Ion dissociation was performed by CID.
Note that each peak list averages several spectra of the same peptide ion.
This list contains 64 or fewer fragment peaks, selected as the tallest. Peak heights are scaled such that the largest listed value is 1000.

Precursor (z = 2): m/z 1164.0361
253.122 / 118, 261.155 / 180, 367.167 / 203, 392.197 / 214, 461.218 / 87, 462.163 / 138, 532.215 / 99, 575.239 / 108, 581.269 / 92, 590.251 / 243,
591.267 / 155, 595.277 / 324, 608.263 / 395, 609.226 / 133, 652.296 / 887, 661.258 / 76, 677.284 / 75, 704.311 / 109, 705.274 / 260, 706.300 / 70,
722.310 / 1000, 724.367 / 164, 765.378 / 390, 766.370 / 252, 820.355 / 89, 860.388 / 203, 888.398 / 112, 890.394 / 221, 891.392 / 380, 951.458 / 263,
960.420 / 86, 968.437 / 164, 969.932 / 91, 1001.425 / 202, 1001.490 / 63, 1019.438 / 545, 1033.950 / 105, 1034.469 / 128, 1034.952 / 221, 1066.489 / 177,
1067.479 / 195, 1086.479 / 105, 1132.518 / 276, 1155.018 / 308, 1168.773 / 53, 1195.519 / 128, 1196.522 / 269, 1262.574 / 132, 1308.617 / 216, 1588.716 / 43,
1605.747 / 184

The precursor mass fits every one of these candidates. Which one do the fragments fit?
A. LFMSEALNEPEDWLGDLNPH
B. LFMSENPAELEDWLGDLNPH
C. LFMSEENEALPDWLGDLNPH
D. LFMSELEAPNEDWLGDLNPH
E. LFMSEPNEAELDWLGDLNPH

LFMSENPAELEDWLGDLNPH, option B.

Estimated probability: 99%
Ion assignments:
| m/z | ion |
|---|---|
| 722.310 | b6 |
| 652.296 | y6 |
| 1019.438 | b9 |
| 608.263 | b5 |
| 765.378 | y7 |
| 595.277 | y5 |
| 1155.018 | precursor-H2O++ |
| 1132.518 | b10 |
| 951.458 | y8 |
| 705.274 | b6-NH3 |
| 766.370 | y7 13C |
| 590.251 | b5-H2O |
| 890.394 | b8 |
| 1308.617 | y11 |
| 392.197 | b3 |
| 860.388 | y15++ |
| 367.167 | y3 |
| 1001.425 | b9-H2O |
| 1067.479 | y9 13C |
| 1605.747 | y14 |
| 261.155 | b2 |
| 1066.489 | y9 |
| 968.437 | y17++ |
| 462.163 | int(MSEN) |
| 1195.519 | y10 |
| 1034.469 | y18++ 13C |
| 253.122 | y2 |
| 704.311 | b6-H2O |
| 1033.950 | y18++ |
| 461.218 | b4-H2O |
| 1588.716 | y14-NH3 |